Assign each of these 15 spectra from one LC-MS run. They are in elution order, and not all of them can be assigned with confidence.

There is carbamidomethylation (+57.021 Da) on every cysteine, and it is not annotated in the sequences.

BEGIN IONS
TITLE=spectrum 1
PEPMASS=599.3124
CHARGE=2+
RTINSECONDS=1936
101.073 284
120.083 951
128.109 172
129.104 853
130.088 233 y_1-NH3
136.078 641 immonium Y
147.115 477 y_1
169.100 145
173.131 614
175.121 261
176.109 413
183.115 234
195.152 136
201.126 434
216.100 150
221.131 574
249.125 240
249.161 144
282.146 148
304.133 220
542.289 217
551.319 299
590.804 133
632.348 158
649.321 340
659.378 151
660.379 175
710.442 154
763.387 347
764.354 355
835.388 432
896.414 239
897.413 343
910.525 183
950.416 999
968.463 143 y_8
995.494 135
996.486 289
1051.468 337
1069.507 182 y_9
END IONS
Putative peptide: KTDELVDSYK (confidence 0.90)
Explained intensity: 13% | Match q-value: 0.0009 | Taxon: Carnobacterium maltaromaticum

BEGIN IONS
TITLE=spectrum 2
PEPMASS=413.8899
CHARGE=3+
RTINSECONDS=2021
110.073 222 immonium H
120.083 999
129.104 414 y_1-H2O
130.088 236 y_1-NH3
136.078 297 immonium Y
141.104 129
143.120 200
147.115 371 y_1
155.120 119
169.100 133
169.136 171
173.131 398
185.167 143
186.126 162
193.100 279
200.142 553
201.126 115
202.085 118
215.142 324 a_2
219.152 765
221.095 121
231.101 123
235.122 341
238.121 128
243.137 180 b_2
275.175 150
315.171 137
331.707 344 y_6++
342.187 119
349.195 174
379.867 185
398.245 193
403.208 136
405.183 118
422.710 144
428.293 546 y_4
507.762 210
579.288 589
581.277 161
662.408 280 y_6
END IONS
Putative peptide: IEGYDPHPAIK (confidence 0.90)
Explained intensity: 31% | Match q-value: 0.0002 | Taxon: Carnobacterium maltaromaticum

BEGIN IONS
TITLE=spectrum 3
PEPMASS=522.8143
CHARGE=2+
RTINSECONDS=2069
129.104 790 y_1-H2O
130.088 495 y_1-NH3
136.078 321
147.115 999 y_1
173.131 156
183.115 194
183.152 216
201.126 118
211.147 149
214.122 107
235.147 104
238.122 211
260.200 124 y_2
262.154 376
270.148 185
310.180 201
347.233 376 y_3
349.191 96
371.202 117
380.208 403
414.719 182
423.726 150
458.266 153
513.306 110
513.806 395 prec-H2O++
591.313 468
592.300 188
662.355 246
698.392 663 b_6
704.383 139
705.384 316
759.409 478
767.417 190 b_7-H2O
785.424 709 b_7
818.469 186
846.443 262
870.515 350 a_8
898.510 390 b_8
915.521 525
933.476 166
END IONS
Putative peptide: IRAEIDSLK (confidence 0.50); or IRAEIDSIK (confidence 0.50)
These differ only by I and L, which have the same mass.

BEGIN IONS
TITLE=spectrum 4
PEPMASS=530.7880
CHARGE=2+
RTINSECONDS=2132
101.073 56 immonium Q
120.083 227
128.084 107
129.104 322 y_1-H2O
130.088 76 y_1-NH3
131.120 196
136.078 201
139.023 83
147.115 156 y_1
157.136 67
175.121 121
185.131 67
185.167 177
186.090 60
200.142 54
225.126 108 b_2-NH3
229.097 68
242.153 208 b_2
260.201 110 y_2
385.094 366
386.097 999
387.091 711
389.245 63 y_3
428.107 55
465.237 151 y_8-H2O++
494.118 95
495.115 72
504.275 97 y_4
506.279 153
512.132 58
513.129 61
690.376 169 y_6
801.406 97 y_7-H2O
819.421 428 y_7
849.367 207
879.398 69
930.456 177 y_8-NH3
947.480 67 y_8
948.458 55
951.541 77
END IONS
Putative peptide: IQESVDELK (confidence 0.99)
Explained intensity: 34% | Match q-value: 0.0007 | Taxon: Carnobacterium maltaromaticum

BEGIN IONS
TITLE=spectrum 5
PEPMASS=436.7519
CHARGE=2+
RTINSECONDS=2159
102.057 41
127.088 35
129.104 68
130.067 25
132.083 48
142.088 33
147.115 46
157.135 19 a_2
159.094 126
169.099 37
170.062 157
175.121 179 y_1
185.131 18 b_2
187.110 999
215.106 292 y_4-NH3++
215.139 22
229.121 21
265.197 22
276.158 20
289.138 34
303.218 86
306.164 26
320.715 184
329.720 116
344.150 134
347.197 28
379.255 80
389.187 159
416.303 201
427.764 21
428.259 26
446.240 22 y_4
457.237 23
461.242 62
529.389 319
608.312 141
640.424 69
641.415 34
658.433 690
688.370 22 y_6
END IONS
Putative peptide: LAEIGVDR (confidence 0.50); or AVAAVNAEK (confidence 0.10)
The evidence is split between these peptides.

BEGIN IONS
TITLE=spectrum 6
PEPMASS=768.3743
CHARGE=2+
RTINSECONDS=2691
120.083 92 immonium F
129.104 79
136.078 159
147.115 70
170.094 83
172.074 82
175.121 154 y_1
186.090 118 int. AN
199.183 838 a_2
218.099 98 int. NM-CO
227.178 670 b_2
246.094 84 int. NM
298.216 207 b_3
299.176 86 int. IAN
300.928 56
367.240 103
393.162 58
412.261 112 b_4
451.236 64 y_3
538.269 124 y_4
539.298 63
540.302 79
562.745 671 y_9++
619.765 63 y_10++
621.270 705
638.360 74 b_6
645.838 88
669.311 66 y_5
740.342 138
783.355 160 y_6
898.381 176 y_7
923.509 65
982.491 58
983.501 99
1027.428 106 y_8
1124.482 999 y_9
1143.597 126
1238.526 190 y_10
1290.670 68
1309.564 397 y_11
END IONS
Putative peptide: LIANPEDNMSFER (confidence 0.99)
Explained intensity: 72% | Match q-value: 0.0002

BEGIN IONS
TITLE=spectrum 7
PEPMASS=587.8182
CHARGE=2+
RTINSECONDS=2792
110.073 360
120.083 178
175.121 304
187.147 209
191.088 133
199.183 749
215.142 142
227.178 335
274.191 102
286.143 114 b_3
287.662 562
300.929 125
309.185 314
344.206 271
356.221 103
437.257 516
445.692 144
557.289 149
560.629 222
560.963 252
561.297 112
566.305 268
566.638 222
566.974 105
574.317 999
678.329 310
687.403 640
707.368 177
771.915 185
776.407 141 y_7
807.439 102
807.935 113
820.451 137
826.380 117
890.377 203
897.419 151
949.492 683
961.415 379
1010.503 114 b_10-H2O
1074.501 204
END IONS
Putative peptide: LDGLEVAAQMK (confidence 0.60)

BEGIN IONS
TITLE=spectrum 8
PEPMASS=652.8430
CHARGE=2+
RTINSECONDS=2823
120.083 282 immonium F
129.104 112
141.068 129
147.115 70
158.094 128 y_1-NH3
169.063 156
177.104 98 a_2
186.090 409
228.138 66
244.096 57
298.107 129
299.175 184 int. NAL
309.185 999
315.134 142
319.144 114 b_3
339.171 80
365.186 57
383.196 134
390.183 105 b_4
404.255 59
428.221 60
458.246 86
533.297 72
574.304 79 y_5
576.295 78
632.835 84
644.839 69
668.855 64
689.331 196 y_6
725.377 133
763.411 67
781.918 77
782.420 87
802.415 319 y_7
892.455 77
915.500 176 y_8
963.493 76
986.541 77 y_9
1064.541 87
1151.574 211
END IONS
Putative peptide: GFNALLDEQAAR (confidence 0.90)
Explained intensity: 31% | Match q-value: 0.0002 | Taxon: Carnobacterium maltaromaticum

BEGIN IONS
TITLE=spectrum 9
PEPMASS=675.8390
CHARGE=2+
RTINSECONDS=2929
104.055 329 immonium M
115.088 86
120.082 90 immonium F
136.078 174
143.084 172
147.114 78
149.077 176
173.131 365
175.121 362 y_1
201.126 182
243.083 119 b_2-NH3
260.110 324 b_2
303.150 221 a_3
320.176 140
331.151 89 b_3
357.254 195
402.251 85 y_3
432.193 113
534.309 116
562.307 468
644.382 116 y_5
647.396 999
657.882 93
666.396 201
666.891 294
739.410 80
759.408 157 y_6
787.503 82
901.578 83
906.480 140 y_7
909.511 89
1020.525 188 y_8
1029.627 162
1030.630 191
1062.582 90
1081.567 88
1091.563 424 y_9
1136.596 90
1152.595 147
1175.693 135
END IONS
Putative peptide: MQANFDEIINR (confidence 0.99)
Explained intensity: 34% | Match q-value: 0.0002 | Taxon: Carnobacterium maltaromaticum

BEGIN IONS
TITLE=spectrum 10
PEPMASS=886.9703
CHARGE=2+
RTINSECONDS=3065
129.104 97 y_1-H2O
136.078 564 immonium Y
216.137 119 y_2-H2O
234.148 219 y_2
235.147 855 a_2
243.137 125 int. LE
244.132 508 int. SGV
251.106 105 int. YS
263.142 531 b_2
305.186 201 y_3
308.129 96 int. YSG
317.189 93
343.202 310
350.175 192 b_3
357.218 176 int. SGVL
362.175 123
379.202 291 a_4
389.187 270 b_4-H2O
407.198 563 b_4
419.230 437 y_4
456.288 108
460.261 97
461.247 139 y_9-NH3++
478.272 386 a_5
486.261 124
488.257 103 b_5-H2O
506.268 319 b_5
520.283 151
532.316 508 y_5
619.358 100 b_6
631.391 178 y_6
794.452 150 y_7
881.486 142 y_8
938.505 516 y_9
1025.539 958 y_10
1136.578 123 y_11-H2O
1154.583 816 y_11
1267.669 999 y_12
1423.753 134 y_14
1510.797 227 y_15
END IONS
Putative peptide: VYSGVLESGSYVLNASK (confidence 0.99)
Explained intensity: 92% | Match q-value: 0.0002

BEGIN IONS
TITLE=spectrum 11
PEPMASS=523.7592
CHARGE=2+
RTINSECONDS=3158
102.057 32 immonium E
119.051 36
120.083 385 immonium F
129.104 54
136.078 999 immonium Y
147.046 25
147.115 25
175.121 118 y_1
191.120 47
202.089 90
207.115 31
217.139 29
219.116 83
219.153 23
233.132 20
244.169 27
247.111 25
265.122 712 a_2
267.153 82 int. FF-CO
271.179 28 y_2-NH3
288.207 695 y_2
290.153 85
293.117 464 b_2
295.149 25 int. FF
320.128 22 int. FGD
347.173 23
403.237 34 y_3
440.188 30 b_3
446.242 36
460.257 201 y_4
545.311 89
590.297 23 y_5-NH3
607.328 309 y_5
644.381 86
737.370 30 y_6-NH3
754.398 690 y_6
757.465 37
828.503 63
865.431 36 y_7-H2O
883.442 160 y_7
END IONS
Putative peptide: YEFFGDLR (confidence 0.99)
Explained intensity: 84% | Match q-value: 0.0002
Probably mixed in: FAALVVVGDR, 2+, precursor 523.81. Ions: 219.116 [b_2]; 290.153 [b_3]; 347.173 [y_3]; 446.242 [y_4]; 545.311 [y_5]; 644.381 [y_6]; 757.465 [y_7]; 828.503 [y_8]

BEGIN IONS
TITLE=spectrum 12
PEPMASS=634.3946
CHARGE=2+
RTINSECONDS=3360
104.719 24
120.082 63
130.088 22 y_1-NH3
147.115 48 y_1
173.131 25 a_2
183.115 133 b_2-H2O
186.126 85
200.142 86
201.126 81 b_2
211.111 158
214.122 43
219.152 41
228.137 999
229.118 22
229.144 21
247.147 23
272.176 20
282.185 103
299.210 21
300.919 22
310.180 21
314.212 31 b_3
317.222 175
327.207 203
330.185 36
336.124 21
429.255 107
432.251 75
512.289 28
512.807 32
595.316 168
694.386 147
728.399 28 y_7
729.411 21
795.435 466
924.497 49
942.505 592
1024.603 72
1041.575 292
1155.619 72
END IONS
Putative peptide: SLILIGANLEPK (confidence 0.90)
Explained intensity: 8% | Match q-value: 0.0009 | Taxon: Carnobacterium maltaromaticum

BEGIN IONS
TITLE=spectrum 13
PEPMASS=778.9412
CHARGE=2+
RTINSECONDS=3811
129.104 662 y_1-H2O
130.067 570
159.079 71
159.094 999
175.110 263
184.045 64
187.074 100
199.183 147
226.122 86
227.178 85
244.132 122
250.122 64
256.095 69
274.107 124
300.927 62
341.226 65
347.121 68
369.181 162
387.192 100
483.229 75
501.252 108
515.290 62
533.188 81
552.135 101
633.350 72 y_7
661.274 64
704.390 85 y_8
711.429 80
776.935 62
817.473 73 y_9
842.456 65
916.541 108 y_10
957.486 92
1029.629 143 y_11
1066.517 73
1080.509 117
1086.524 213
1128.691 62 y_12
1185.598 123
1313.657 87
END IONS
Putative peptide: GADNAVIVLAGMIGAGK (confidence 0.90)
Explained intensity: 21% | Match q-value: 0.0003 | Taxon: Carnobacterium maltaromaticum

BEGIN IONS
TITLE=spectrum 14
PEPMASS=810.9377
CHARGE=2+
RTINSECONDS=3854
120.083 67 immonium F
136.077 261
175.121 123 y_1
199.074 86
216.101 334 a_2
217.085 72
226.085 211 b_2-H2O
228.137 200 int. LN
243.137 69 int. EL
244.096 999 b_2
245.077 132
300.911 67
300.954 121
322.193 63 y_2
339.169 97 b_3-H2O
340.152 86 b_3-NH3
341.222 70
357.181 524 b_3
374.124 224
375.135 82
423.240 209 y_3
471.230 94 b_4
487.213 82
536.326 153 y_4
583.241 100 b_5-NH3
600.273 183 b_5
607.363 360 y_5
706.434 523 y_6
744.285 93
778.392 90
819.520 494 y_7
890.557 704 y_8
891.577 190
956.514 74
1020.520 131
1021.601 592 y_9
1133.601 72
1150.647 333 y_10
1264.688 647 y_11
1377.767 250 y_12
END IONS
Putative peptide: NELNEMAIVALTFR (confidence 0.99)
Explained intensity: 80% | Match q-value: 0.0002 | Taxon: Carnobacterium maltaromaticum

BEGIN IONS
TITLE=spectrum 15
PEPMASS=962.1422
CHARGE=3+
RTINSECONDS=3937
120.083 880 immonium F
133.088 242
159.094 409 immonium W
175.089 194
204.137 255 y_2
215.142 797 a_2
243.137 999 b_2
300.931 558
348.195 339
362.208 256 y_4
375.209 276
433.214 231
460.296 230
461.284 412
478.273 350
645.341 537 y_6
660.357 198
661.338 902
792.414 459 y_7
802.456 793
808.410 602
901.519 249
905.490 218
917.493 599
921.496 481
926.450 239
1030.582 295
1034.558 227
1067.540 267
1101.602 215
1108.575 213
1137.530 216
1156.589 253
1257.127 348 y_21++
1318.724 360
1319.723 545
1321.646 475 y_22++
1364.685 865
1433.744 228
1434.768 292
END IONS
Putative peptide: IEESDM(+15.99)YLRPDLDSWLIFPWGTGK (confidence 0.85)
Explained intensity: 33% | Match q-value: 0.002 | Taxon: Carnobacterium maltaromaticum

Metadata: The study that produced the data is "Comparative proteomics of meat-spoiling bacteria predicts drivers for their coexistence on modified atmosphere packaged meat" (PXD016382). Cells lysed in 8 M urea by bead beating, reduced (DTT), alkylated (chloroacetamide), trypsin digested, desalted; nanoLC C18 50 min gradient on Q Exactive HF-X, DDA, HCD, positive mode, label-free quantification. Recorded for this sample: material: bacterial cells; medium: meat simulation medium; time: exponential growth phase. Proteins were proteolysed with trypsin. The peptide ions were fragmented by HCD; the mass spectrometer was Q Exactive HF-X.